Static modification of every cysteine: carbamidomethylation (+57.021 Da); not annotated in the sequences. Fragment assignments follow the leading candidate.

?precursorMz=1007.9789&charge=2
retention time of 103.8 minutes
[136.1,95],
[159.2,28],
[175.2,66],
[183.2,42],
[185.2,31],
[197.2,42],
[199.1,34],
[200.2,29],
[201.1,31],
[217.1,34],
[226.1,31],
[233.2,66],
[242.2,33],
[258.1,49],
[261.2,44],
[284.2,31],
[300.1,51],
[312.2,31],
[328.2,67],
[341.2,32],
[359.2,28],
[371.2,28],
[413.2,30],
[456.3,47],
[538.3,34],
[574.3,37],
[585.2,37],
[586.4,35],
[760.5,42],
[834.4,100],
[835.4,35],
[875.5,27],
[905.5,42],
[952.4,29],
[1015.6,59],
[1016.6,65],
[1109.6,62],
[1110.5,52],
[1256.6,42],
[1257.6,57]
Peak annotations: 175.2 = y1 +R, 538.3 = y4 +TFD, 834.4 = y8, 905.5 = y9 +A, 1109.6 = y11 +GF, 1256.6 = y12 +F, 217.1 = b2 +DT, 199.1 = b2-18, 312.2 = b3-18, 835.4 = y8 M+1
First choice: DTLDTAAAFGFAPAGATFDR
Match confidence: 90%
Alternatives: -
Formula: C90H131N23O30; Precursor error: +0.0 ppm; Intensity explained: 27%; Backbone bonds with an ion: 7 of 19; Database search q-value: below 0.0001; From protein: Zinc-ribbon domain-containing protein (MSMEI_2944, I7FL11); Location: 263-282; Protein's organism: Mycolicibacterium smegmatis; Order not shown by the fragments: D1-T2, L3-A8, G10-F11, P13-A16, T17-D19

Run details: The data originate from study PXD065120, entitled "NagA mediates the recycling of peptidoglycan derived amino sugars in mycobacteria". Biological source: Mycolicibacterium smegmatis. Conditions of this sample: material: whole cells; medium: Middlebrook 7H9; time: mid-exponential phase (OD600 0.8); genotype: wild type. enzyme=trypsin. The instrument was Orbitrap Fusion. Low-resolution MS/MS; allow 0.5 m/z on fragment masses.